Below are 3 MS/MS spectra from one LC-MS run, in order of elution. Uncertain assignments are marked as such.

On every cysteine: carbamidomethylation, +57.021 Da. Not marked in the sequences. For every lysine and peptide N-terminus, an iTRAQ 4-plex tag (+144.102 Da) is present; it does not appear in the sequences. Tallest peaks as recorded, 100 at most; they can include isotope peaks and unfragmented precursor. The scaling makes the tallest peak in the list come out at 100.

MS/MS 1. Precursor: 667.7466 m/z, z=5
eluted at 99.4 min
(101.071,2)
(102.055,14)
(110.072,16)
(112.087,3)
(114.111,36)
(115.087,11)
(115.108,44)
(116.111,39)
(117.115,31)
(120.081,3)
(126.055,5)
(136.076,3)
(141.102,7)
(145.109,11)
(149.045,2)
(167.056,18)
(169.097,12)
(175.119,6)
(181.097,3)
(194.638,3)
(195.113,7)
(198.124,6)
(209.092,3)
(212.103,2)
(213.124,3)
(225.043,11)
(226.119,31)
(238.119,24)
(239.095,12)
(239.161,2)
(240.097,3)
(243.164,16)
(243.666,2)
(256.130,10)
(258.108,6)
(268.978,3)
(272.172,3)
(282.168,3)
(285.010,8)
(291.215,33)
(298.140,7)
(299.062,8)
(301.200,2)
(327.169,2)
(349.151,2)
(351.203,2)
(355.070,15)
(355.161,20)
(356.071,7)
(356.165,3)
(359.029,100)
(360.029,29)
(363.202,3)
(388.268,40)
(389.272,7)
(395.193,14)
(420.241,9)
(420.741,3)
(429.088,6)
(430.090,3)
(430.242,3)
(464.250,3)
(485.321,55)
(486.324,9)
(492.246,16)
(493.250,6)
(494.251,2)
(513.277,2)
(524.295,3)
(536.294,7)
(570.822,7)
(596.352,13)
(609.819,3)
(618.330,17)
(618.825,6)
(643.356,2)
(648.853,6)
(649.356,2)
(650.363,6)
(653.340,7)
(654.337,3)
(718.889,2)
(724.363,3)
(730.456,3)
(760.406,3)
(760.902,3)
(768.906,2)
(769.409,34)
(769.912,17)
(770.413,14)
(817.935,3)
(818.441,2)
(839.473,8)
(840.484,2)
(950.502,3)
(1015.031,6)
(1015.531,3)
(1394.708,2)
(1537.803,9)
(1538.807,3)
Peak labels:
291.215 y1
388.268 y2
194.638 y2^2+
485.321 y3
243.164 y3^2+
839.473 y6
420.241 y6^2+
282.168 b1
524.295 b3
653.340 b4
327.169 b4^2+
648.853 b8^2+
596.352 y4-H2O
363.202 y5-NH3^2+
718.889 b10-H2O^2+
1537.803 b11-H3PO4
769.409 b11-H3PO4^2+
817.935 b12-H3PO4^2+
950.502 b15-H3PO4^2+
1015.031 b16-H3PO4^2+
238.119 internal-PAS-H2O
256.130 internal-PAS
298.140 internal-PAE
355.161 internal-PQE
395.193 internal-PPAE
492.246 internal-PPPAE
101.071 imm. Q
102.055 imm. E
110.072 imm. H
145.109 tag ion
114.111 reporter ion
115.108 reporter ion
116.111 reporter ion
117.115 reporter ion
243.666 y3^2+ iso1
356.165 internal-PQE iso1
389.272 y2 iso1
420.741 y6^2+ iso1
486.324 y3 iso1
493.250 internal-PPPAE iso1
494.251 internal-PPPAE iso2
649.356 b8^2+ iso1
654.337 b4 iso1
769.912 b11-H3PO4^2+ iso1
770.413 b11-H3PO4^2+ iso2
818.441 b12-H3PO4^2+ iso1
1015.531 b16-H3PO4^2+ iso1
1538.807 b11-H3PO4 iso1
Top hit: HLEELEEKSAT[Phospho]PPPAEPASLPQEPPK isolated at M+1
Estimated confidence: 55%
Could also be: HLEELEEKS[Phospho]ATPPPAEPASLPQEPPK isolated at M+1 (45%)
Protein match: Ras GTPase-activating protein-binding protein 2 (G3bp2, P97379)
Neutral mass: 3333.697 Da (M+1 peak)

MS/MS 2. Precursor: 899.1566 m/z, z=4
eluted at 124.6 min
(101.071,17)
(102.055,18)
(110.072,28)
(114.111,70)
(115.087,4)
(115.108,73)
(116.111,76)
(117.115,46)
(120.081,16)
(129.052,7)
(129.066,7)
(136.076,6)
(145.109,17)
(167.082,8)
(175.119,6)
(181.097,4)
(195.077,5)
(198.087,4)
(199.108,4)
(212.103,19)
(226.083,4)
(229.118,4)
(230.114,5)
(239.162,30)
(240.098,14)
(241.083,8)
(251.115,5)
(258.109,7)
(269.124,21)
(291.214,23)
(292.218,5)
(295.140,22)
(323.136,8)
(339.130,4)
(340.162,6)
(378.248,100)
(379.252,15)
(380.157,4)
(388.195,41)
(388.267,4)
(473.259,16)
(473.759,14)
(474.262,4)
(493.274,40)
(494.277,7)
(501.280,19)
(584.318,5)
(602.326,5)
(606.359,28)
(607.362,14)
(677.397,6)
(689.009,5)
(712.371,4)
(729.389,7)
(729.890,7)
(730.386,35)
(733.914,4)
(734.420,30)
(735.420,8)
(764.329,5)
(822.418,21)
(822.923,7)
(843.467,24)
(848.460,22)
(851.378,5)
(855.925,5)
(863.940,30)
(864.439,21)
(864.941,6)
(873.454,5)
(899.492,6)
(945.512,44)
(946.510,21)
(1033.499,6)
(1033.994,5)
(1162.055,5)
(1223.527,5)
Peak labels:
291.214 y1
378.248 y2
493.274 y3
606.359 y4
677.397 y5
734.420 y6
848.460 y7
945.512 y8
473.259 y8^2+
388.195 b2
501.280 b3
602.326 b4
730.386 b5
843.467 b6
729.389 b11^2+
822.418 b13^2+
584.318 b4-H2O
712.371 b5-H2O
863.940 b14-H3PO4^2+
129.066 internal-GA
212.103 internal-PN
229.118 internal-DI
230.114 internal-TQ
240.098 internal-EQ-H2O
258.109 internal-EQ
269.124 internal-PNG
340.162 internal-PNGA
101.071 imm. Q
102.055 imm. E
145.109 tag ion
114.111 reporter ion
115.108 reporter ion
116.111 reporter ion
117.115 reporter ion
292.218 y1 iso1
379.252 y2 iso1
473.759 y8^2+ iso1
474.262 y8^2+ iso2
494.277 y3 iso1
607.362 y4 iso1
729.890 b11^2+ iso1
735.420 y6 iso1
822.923 b13^2+ iso1
864.439 b14-H3PO4^2+ iso1
864.941 b14-H3PO4^2+ iso2
946.510 y8 iso1
Top hit: QDITQLEESIRADT[Phospho]PS[Phospho]GDEQEPNGALDSK isolated at M+2
Estimated confidence: 95%
Monoisotopic mass: 3590.5906 Da
Protein match: SRSF protein kinase 1 (Srpk1, O70551)
Neutral mass: 3592.597 Da (M+2 peak)

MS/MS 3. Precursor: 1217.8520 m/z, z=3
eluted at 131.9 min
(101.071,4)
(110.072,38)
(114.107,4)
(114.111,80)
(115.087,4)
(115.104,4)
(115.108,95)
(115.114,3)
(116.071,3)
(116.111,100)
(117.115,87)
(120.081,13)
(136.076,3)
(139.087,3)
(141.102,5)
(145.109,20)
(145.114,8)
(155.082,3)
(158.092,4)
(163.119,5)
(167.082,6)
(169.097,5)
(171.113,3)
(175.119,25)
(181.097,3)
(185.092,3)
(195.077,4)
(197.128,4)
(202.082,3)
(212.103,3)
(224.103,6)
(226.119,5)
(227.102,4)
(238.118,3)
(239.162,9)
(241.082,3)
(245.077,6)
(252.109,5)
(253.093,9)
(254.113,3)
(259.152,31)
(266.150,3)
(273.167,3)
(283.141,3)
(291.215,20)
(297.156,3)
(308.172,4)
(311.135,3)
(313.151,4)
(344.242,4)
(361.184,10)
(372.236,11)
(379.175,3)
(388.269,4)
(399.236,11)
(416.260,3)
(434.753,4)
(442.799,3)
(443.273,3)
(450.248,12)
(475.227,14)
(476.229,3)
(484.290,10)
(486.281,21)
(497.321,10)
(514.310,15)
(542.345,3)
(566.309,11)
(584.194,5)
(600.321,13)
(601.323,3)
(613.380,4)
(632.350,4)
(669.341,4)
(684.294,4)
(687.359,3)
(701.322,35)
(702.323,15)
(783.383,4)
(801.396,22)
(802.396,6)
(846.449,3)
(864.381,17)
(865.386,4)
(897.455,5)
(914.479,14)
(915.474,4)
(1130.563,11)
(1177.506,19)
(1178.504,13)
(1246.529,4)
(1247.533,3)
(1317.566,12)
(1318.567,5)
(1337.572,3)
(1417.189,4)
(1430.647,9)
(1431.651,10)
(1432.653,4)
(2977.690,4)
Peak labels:
175.119 y1
361.184 y3
181.097 y3^2+
475.227 y4
238.118 y4^2+
701.322 y6
864.381 y7
1177.506 y10
259.152 b1
372.236 b2
486.281 b3
600.321 b4
687.359 b5
801.396 b6
914.479 b7
158.092 y1-NH3
684.294 y6-NH3
1246.529 y11-H3PO4
1317.566 y12-H3PO4
1430.647 y13-H3PO4
669.341 b5-H2O
783.383 b6-H2O
897.455 b7-NH3
1130.563 b9-H3PO4
344.242 a2
167.082 internal-PS-H2O
185.092 internal-PS
197.128 internal-PV
202.082 internal-NS
227.102 internal-PE
245.077 internal-ED
252.109 internal-NH
253.093 internal-HD
110.072 imm. H
120.081 imm. F
136.076 imm. Y
145.109 tag ion
114.107 reporter ion
114.111 reporter ion
115.104 reporter ion
115.108 reporter ion
115.114 reporter ion
116.111 reporter ion
117.115 reporter ion
476.229 y4 iso1
601.323 b4 iso1
702.323 y6 iso1
802.396 b6 iso1
865.386 y7 iso1
1178.504 y10 iso1
1247.533 y11-H3PO4 iso1
1318.567 y12-H3PO4 iso1
1431.651 y13-H3PO4 iso1
1432.653 y13-H3PO4 iso2
Top hit: NLNNSNLFS[Phospho]PVNHDSEDLAS[Phospho]PSEYPENGER isolated at M+2
Estimated confidence: 95%
Could also be: NLNNSNLFSPVNHDS[Phospho]EDLAS[Phospho]PSEYPENGER isolated at M+2 (5%)
Monoisotopic mass: 3648.5165 Da
Protein match: Nuclear pore complex protein Nup98-Nup96 (Nup98, Q6PFD9)
Neutral mass: 3650.534 Da (M+2 peak)

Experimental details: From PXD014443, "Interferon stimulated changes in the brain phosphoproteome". Sample: Mus musculus. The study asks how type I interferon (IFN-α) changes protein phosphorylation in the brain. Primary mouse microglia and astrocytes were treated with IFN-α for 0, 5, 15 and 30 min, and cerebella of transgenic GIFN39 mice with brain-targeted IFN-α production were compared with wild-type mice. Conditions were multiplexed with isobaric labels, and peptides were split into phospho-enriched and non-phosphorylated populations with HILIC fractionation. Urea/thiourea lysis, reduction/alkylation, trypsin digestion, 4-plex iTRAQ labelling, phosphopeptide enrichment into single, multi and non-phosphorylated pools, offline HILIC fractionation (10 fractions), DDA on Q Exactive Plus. Conditions of this sample: material: primary astrocytes; extract: singly phosphorylated peptides; fraction: 2. Digestion enzyme: trypsin.